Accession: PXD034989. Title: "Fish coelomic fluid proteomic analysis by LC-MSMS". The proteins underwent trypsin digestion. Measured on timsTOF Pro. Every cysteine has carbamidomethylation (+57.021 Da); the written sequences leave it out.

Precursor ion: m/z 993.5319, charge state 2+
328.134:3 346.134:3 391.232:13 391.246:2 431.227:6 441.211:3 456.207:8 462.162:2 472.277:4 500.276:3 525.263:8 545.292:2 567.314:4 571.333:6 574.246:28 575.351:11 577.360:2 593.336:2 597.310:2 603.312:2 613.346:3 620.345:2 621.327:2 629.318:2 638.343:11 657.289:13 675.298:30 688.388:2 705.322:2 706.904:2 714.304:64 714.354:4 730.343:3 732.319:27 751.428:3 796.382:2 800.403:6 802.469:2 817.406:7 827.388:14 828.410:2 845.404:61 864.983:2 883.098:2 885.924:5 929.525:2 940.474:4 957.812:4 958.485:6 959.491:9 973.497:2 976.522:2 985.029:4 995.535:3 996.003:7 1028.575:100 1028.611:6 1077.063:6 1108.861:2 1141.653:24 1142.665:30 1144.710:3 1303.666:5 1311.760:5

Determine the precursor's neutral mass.
It comes to 1985.049 Da, via (m/z − 1.00728) × 2.

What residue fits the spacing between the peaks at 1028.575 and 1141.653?
The spacing of 113.078 matches leucine or isoleucine (L/I), whose residue mass is 113.084.

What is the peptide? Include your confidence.
1) (-17.03)-QFSLDTGILPENIAIFPK (confidence 0.99)

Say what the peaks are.
b3-H2O (328.134); b3 (346.134); y3 (391.232); b4-H2O (441.211); int(PENIA) (525.263); y10 2+ (571.333); b5 (574.246); y5 (575.351); int(PENIAI) (638.343); b6-H2O (657.289); b6 (675.298); y13 2+ (706.904); b7-H2O (714.304); b7 (732.319); y7 (802.469); a8 (817.406); b8-H2O (827.388); b8 (845.404); b9-H2O (940.474); b9 (958.485); p-NH3 2+ (985.029); y9 (1028.575); y10 (1141.653); y10 M+1 (1142.665); y12 (1311.760)

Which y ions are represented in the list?
y3, y5, y7, y9, y10, y12 and y13.